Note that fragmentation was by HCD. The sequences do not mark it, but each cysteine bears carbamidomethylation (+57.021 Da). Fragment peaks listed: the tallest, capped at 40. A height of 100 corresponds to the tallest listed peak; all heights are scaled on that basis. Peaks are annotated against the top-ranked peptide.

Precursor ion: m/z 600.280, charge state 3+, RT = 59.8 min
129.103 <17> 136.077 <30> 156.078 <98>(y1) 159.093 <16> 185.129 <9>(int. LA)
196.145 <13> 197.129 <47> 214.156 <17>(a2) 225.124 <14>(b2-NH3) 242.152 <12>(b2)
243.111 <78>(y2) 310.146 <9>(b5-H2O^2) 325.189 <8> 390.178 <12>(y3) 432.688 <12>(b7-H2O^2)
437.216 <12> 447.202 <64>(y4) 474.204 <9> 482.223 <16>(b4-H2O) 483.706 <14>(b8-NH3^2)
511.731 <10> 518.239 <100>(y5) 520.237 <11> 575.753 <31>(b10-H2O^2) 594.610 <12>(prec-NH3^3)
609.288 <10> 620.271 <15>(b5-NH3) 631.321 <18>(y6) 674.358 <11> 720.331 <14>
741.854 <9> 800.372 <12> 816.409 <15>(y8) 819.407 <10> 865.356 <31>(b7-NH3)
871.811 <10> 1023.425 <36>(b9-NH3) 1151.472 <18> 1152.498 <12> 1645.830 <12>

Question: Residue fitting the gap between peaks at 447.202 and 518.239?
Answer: The gap amounts to 71.037; the matching residue is alanine (A) at residue mass 71.037.

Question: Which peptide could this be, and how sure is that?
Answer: QLEEHMNTGQLAGFSH
Probability correct: 99%

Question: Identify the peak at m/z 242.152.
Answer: m/z 242.152 is assigned as b2, that is, the first 2 residues (QL), charge 1+.